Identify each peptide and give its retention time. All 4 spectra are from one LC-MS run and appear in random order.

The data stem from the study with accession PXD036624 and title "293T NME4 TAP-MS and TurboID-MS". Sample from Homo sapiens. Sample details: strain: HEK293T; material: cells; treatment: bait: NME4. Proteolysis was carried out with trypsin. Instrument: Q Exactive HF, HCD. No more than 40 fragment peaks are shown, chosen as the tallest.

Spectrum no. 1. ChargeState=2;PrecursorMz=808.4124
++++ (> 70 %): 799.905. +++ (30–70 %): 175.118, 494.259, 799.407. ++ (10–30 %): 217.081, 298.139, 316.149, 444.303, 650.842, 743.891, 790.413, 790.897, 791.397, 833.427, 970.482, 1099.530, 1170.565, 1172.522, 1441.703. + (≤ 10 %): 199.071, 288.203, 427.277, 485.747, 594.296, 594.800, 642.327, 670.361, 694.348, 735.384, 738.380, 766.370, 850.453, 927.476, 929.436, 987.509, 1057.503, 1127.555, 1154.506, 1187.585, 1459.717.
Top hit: ESVLAEHYQDLRR, confident
Annotated peaks: precursor-NH3(2+) 799.905, precursor-H2O(2+) 799.407, y1 175.118, y7(2+) 494.259, y3 444.303, b3-H2O 298.139, y7-NH3 970.482, y12(2+) 743.891, b10 1172.522, b3 316.149, y6-NH3 833.427, y9-NH3 1170.565, b12 1441.703, y8-NH3 1099.530, b2 217.081, y10(2+) 650.842, y3-NH3 427.277, b2-H2O 199.071, y9(2+)+i 594.800, b9 1057.503, y5-NH3 670.361, y7 987.509, y12-NH3(2+) 735.384, y7-NH3(2+) 485.747, y10-NH3(2+) 642.327, b7 766.370, y6 850.453, y9(2+) 594.296, y9 1187.585, b8 929.436, b10-H2O 1154.506, a7 738.380
Recorded at 50.4 min

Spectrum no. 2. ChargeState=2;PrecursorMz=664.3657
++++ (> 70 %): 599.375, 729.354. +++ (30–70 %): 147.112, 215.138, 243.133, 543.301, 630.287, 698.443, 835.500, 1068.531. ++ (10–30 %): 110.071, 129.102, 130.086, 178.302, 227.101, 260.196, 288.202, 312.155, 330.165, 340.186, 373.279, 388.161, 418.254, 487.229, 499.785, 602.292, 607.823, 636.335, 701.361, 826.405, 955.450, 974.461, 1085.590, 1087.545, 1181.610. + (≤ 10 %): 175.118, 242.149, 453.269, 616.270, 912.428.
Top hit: LESYHVPELIK, confident
Annotated peaks: y5 599.375, b6 729.354, y1 147.112, y6 698.443, y7 835.500, b5 630.287, b2 243.133, a2 215.138, b9 1068.531, y9(2+) 543.301, y9 1085.590, y7(2+) 418.254, b8 955.450, y2 260.196, y1-NH3 130.086, a5 602.292, y1-H2O 129.102, a6 701.361, int PEL 340.186, int SYH 388.161, immonium H 110.071, int SYHV 487.229, y3 373.279, y10(2+) 607.823, b3 330.165, b3-H2O 312.155, b10 1181.610, int PE 227.101, b7 826.405, y8(2+) 499.785, int PELI 453.269
Recorded at 59.7 min

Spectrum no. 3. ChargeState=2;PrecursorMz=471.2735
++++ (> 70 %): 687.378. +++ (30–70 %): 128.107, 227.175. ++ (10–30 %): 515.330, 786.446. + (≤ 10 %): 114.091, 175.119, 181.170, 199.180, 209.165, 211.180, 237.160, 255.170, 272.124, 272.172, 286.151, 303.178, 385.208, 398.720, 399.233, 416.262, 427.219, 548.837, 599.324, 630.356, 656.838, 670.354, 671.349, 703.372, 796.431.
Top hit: (ac)-LVGDVIQR, probable
Annotated peaks: y6 687.378, a1 128.107, a2 227.175, y7 786.446, y4 515.330, y5 630.356, y3 416.262, y1 175.119, b2 255.170, y2-NH3 286.151, b2-H2O 237.160, int VGD 272.124, y2 303.178, b4 427.219, y6-NH3 670.354, y3-NH3 399.233, int GDVI 385.208
Recorded at 42.3 min

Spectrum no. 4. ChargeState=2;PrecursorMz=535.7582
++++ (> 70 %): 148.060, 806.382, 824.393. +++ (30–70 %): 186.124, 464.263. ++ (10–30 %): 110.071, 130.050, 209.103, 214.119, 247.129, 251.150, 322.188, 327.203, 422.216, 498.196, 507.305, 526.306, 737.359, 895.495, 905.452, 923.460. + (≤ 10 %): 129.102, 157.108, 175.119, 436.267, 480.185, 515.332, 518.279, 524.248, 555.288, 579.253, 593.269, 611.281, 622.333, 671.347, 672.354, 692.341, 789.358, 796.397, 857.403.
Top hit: NVIHASDSVE, confident
Annotated peaks: y1 148.060, b8 824.393, b8-H2O 806.382, b4 464.263, a2 186.124, b7 737.359, y1-H2O 130.050, b9-H2O 905.452, b2 214.119, immonium H 110.071, int HA 209.103, int IHA 322.188, y2 247.129, b9 923.460, int IH 251.150, b3 327.203, b6 622.333, a4 436.267, y8 857.403, a8 796.397
Recorded at 22.8 min